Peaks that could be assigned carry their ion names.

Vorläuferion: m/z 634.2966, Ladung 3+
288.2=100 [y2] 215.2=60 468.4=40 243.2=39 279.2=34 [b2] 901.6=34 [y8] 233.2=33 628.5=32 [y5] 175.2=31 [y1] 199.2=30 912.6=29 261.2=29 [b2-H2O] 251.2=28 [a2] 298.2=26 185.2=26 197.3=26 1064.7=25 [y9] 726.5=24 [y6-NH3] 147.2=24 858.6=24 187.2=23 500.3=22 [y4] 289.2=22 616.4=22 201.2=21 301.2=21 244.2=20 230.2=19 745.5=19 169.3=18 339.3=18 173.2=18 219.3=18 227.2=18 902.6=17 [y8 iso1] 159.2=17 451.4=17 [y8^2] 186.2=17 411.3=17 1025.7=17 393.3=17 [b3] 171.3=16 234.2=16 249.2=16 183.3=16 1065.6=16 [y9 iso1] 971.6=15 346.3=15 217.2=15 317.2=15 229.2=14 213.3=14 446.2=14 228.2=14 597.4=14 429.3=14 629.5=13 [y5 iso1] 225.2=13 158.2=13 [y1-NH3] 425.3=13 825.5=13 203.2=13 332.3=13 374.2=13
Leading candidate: YDNAMELYGTDKPDLR, probability 0.99
Molecular formula: C82H125N21O29S; Error: +0.4 ppm; Share of listed intensity explained: 32%; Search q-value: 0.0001; Protein's organism: Apis mellifera; Residues whose order the peaks leave open: Y1-D2, A4-L7, G9-D11, P13-D14

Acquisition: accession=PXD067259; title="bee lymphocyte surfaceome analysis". Sample source (organism): Apis mellifera. Sample conditions: material: hemocytes; extract: cell-surface tryptic shaving peptides. Protease used: trypsin. The peptide ions were fragmented by HCD; the mass spectrometer was Orbitrap Exploris 240. Low-resolution MS/MS; allow 0.5 m/z on fragment masses.